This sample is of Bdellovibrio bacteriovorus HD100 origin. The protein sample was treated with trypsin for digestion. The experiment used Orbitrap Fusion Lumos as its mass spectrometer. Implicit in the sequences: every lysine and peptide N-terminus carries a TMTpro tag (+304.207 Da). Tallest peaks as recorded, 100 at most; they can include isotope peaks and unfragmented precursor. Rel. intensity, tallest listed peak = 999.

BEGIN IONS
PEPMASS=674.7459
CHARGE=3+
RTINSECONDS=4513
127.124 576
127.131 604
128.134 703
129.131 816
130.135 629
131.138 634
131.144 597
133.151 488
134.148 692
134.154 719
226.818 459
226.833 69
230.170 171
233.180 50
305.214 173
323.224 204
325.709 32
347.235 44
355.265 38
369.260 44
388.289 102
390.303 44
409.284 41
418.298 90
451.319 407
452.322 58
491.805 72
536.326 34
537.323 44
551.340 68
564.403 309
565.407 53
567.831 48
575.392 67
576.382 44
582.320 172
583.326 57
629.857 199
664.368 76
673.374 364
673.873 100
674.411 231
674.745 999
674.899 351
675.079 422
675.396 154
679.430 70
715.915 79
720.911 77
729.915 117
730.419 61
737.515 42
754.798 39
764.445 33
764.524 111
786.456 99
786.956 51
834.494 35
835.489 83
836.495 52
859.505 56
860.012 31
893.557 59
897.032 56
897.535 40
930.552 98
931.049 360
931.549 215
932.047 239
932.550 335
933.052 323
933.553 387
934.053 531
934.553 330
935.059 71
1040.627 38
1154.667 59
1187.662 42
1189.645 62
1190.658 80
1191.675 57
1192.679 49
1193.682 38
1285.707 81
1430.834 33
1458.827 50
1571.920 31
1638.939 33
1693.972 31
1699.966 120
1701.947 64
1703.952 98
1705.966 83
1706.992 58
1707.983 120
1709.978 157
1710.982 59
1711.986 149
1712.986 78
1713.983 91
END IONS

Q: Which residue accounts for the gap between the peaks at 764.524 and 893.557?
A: The gap comes to 129.033. The residue that fits is glutamate (E), residue mass 129.043.

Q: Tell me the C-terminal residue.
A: K (lysine).

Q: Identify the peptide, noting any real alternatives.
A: KMGGFESILK [99%]

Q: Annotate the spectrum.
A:
  127.12 reporter ion
  127.13 reporter ion
  128.13 reporter ion
  129.13 reporter ion
  130.14 reporter ion
  131.14 reporter ion
  131.14 reporter ion
  133.15 reporter ion
  134.15 reporter ion
  134.15 reporter ion
  305.21 whole tag
  369.26 b1++
  451.32 y1+
  452.32 y1+ 13C
  491.81 b4++
  564.40 y2+
  565.41 y2+ 13C
  629.86 b6++
  664.37 b7-H2O++
  674.75 parent+++
  675.08 parent+++ 13C
  720.91 b8-H2O++
  729.92 b8++
  730.42 b8++ 13C
  737.52 b1+
  764.52 y4+
  786.46 b9++
  786.96 b9++ 13C
  893.56 y5+
  1040.63 y6+
  1154.67 y8+
  1285.71 y9+
  1430.83 a8+
  1458.83 b8+
  1571.92 b9+

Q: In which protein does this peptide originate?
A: Signal recognition particle protein (srp54, Q6ML93), residues 348 to 357.

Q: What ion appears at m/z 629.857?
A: Assignment for m/z 629.857: b6++, i.e. the first 6 residues (KMGGFE), charge 2+.

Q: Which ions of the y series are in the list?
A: y1, y2, y4, y5, y6, y8 and y9.